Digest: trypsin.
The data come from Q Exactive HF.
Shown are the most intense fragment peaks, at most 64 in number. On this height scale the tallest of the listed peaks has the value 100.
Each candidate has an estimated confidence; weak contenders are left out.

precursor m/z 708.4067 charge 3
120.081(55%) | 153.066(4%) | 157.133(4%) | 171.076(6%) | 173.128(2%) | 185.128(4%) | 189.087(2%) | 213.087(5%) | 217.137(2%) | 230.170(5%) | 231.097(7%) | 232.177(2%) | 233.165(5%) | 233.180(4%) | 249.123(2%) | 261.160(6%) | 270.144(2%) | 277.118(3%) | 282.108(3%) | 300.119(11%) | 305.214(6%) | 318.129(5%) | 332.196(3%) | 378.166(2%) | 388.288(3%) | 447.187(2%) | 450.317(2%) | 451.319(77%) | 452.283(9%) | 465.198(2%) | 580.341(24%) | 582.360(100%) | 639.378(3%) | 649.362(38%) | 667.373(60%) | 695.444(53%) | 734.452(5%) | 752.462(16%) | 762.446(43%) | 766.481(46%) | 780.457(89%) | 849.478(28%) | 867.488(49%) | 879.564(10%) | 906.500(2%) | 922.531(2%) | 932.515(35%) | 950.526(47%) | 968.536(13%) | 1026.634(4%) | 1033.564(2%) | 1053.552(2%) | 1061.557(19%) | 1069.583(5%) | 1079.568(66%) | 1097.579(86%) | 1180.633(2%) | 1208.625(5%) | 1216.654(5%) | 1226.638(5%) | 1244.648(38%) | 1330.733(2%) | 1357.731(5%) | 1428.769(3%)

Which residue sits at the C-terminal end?
The residue is lysine (K).

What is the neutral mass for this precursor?
Mass (neutral) 2122.198 Da, computed as (m/z − 1.00728) × 3.

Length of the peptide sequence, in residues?
Its length is 13 residues.

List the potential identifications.
(+304.21)-FQSISTEFLALMK(+304.21), 0.99

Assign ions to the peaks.
y1 (451.319) | y2 (582.360) | y3 (695.444) | y4 (766.481) | y5 (879.564) | y6 (1026.634) | b1 (452.283) | b2 (580.341) | b3 (667.373) | b4 (780.457) | b5 (867.488) | b6 (968.536) | b7 (1097.579) | b8 (1244.648) | b9 (1357.731) | b10 (1428.769) | b3-H2O (649.362) | b4-H2O (762.446) | b5-H2O (849.478) | b6-H2O (950.526) | b7-H2O (1079.568) | b8-H2O (1226.638) | a3 (639.378) | a4 (752.462) | a7 (1069.583) | a8 (1216.654) | int. LA-CO (157.133) | int. ST-H2O (171.076) | int. LA (185.128) | int. ST (189.087) | int. TE-H2O (213.087) | int. TE (231.097) | int. FL-CO (233.165) | int. EF-CO (249.123) | int. FL (261.160) | int. EF (277.118) | int. STE-H2O (300.119) | int. STE (318.129) | int. FLA (332.196) | int. TEF (378.166) | int. STEF (465.198) | imm F (120.081) | tag ion (305.214)

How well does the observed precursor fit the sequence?
The error is -0.5 ppm relative to the theoretical m/z of 708.4071.

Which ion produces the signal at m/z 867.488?
m/z 867.488 is identified as b5, representing the first 5 residues (FQSIS), charge 1+.

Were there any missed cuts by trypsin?
Zero.